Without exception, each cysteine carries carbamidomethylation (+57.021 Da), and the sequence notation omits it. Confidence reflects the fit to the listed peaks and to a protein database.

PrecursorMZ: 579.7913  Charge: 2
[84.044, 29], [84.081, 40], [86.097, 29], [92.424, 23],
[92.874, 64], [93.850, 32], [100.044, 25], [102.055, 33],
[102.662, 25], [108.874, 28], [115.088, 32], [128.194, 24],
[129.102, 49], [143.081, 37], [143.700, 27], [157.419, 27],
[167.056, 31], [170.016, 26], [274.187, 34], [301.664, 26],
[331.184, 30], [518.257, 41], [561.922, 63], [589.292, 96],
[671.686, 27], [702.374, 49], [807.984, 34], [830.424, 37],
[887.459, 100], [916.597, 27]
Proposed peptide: AAEGGALADEVR
Confidence: 99%
Modifications: none; Monoisotopic mass: 1157.5677 Da; Precursor mass error: +0.3 ppm; Bond coverage: 7 of 11; Protein: Angiopoietin-related protein 6 (Angptl6, Q8R0Z6); Residues: 75-86; Taxon: Mus musculus; Neutral mass: 1157.568 Da; Residues whose order the peaks leave open: G5-A6, D9-E10, V11-R12
Ions assigned: imm E-H2O = 84.044, imm L/I = 86.097, imm E = 102.055, a(2)+ = 115.088, b(2)+ = 143.081, y(2)+ = 274.187, y(4)+ = 518.257, y(5)+ = 589.292, y(6)+ = 702.374, y(8)+ = 830.424, y(9)+ = 887.459

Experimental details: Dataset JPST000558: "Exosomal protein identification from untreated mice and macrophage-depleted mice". The sample derives from Mus musculus. Digestion was done with trypsin. Instrument = Q Exactive.